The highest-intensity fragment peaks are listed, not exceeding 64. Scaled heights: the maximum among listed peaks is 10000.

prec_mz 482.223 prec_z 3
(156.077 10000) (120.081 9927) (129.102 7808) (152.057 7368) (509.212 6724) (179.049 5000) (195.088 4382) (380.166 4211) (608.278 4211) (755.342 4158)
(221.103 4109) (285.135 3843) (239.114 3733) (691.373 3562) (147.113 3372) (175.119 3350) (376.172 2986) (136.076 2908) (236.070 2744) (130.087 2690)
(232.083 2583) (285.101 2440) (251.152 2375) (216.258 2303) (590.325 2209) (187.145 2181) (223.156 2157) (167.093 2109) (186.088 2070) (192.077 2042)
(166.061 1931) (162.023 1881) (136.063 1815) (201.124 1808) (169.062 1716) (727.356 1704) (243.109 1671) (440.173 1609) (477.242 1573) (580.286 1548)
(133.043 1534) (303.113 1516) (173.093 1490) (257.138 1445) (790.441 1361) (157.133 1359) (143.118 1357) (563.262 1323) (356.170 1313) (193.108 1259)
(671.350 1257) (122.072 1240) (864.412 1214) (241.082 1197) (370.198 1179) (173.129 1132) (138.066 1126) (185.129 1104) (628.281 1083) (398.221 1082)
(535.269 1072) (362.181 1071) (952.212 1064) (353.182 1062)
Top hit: HGGQEVFHIHM[Oxidation]H
Confidence in the match: 0.99
Not ruled out: none close
Chemical formula: C63H89N21O17S
Theoretical neutral mass: 1443.6466 Da
Intensity explained: 44%
Bond coverage: 8 of 11
Organism: Proteus mirabilis
Observed mass: 1443.647 Da
Order taken from the database: H1-G2, G3-Q4, H8-I9
Peak identities: 156.08 = y1+, 120.08 = immonium F, 152.06 = y2++, 509.21 = b5+, 195.09 = b2+, 380.17 = b4+, 608.28 = b6+, 755.34 = b7+, 239.11 = y2-CH4SO+, 376.17 = y3-CH4SO+, 285.10 = y2-H2O+, 167.09 = a2+, 727.36 = a7+, 243.11 = GGQ internal, 440.17 = y3+, 580.29 = a6+, 303.11 = y2+, 563.26 = b10-NH3++, 138.07 = y1-H2O+, 398.22 = FHI internal

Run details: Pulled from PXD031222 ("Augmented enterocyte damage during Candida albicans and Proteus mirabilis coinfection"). The study covers Candida albicans and Proteus mirabilis HI4320. Experimental condition: strain: HI4320; medium: KBM cell culture medium; treatment: none (unconditioned medium); time: 5 h. The protease here was trypsin. For these measurements the instrument was Q Exactive HF.